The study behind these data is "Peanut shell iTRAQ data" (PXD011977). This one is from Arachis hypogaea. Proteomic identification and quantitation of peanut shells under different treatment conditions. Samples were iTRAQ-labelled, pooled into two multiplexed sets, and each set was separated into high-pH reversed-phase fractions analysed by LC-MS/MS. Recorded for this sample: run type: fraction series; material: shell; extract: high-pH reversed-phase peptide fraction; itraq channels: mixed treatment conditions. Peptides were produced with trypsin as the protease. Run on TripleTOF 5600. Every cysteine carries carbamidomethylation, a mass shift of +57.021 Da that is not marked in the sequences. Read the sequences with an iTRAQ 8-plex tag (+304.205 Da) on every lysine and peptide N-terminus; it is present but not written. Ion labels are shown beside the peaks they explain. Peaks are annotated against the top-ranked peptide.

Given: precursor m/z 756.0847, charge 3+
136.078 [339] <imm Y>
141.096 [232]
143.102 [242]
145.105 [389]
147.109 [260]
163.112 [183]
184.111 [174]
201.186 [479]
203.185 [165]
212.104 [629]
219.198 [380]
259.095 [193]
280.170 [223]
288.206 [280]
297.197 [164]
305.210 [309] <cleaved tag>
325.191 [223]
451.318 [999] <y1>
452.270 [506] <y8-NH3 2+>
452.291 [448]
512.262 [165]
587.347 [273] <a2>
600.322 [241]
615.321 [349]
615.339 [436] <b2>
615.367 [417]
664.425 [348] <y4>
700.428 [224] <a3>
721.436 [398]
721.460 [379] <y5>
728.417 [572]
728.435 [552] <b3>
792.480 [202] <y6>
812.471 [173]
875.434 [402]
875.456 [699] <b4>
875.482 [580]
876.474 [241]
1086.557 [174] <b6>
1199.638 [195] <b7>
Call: FYIM[+15.9949]PNIFGAAGGGVK
Confidence: near certain, 99%
Alternatives: none
PTMs: oxidation on M4; Formula: C92[13C]14H164N24[15N]2O26S; Calculated mass: 2265.2441 Da; Precursor mass error: -5.2 ppm; Bonds covered: 9 of 15; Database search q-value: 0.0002; Measured neutral mass: 2265.232 Da; Order taken from the database: F1-Y2, P5-N6, F8-A10, G13-V15